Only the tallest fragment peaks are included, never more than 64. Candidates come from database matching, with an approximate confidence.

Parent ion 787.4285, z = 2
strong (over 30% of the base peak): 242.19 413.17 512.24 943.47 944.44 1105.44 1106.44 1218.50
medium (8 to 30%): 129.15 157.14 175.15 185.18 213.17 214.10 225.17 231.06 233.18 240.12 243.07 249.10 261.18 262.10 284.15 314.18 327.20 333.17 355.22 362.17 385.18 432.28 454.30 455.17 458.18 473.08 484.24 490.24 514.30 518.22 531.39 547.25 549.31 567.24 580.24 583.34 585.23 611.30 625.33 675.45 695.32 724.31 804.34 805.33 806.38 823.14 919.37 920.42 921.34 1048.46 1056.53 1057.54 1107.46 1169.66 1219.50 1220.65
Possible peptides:
1. GVTM(ox)LLPTDVVVADK - 0.99
Modifications: oxidation on M4; Calculated monoisotopic mass: 1572.8433 Da; Share of listed intensity explained: 24%; Organism: Trichodesmium erythraeum; Measured neutral mass: 1572.842 Da
Peak labels:
262.10	y2
333.17	y3
432.28	y4
531.39	y5
943.47	y9
1056.53	y10
1169.66	y11
157.14	b2
518.22	b5
514.30	y5-NH3
240.12	b3-H2O
490.24	a5
129.15	a2 or y1-H2O
1057.54	y10 M+1

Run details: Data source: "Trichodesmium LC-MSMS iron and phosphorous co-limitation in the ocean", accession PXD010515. Organism of origin: Trichodesmium erythraeum IMS101. The sample: strain: IMS101. Protease: trypsin. Measurements were performed with Orbitrap Fusion as the instrument. Low-resolution MS/MS; allow 0.5 m/z on fragment masses.